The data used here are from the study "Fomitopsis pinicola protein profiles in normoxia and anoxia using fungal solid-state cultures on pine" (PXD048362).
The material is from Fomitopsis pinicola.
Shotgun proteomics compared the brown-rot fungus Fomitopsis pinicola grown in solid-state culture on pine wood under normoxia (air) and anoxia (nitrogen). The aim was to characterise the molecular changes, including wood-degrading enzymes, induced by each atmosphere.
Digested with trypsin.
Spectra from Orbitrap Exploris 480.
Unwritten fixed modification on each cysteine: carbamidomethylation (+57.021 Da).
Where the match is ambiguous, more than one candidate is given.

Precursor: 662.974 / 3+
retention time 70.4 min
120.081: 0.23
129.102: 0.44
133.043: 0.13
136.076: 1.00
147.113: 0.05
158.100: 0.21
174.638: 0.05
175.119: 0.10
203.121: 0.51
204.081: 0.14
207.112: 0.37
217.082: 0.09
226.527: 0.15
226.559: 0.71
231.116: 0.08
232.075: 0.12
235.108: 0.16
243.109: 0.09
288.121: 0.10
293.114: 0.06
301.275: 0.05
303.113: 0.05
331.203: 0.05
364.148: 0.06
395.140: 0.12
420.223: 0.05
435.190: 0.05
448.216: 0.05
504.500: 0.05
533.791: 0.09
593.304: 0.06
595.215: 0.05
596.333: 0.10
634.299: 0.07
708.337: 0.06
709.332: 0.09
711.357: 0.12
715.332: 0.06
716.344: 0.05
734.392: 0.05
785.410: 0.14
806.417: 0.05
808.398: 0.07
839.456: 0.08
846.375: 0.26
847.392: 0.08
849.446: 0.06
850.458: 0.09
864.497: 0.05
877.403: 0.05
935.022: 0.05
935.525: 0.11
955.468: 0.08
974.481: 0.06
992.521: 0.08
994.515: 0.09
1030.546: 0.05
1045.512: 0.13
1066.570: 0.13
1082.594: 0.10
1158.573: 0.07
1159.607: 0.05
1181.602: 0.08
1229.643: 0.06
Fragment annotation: 147.113 y1+ +K; 448.216 y3+ +WD; 634.299 y4+ +W; 846.375 y6+ +PD; 974.481 y7+ +K; 1045.512 y8+ +A; 1158.573 y9+ +I; 1229.643 y10+ +A; 235.108 b2+ +YA; 395.140 b3+ +C; 129.102 y1-H2O+; 207.112 a2+; 303.113 int(ACA); 364.148 int(AYE); 435.190 int(AYEA); 133.043 imm(C(cam)); 136.076 imm(Y)
Call: YACAYEAIAKPDWWDK
Estimated confidence: 99%
Modified residues: only the fixed ones | Elemental formula: C93H127N21O26S | Theoretical neutral mass: 1985.8982 Da | Matched intensity: 38% | Cleavages seen: 10 of 15 | Measured neutral mass: 1985.900 Da | Order not shown by the fragments: Y1-A2, A4-E6, P11-D12, W14-D15